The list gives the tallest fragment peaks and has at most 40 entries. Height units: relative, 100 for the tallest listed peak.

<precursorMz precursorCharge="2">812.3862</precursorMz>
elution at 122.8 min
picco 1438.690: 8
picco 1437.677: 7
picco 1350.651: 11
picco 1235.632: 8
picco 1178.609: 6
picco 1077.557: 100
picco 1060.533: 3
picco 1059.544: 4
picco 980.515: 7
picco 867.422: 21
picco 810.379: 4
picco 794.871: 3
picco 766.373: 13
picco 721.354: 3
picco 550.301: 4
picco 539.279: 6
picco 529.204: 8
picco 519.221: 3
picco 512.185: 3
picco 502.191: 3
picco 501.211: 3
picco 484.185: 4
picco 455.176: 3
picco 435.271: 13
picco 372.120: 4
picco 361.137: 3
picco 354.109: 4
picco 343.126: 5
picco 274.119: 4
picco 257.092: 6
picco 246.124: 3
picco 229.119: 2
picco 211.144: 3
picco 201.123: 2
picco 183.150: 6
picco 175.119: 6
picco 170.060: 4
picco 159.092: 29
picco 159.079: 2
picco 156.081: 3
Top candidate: WSDGTPLTSEDFLR 0.99
PTMs: none
Molecular formula: C72H106N18O25
Calculated mass: 1622.7577 Da
Explained intensity: 82%
Bond coverage: 11 of 13
Organism: Bdellovibrio bacteriovorus
Measured neutral mass: 1622.758 Da
Matched peaks:
imm(W): 159.092
y1: 175.119
internal PL-CO: 183.150
internal PL: 211.144
a2: 246.124
b2: 274.119
internal SDGT: 361.137
y3: 435.271
b5-H2O: 529.204
y9²⁺: 539.279
y4: 550.301
y6: 766.373
y7: 867.422
y8: 980.515
y9-H2O: 1059.544
y9-NH3: 1060.533
y9: 1077.557
y10: 1178.609
y11: 1235.632
y12: 1350.651
y13: 1437.677
y13 iso1: 1438.690

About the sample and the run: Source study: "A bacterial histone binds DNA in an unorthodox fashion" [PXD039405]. Sample details: organism: Bdellovibrio bacteriovorus; material: cells; extract: whole cell extract; method: Q Exactive, HCD, 120 min gradient. Cleaved with trypsin. Fragmentation | HCD.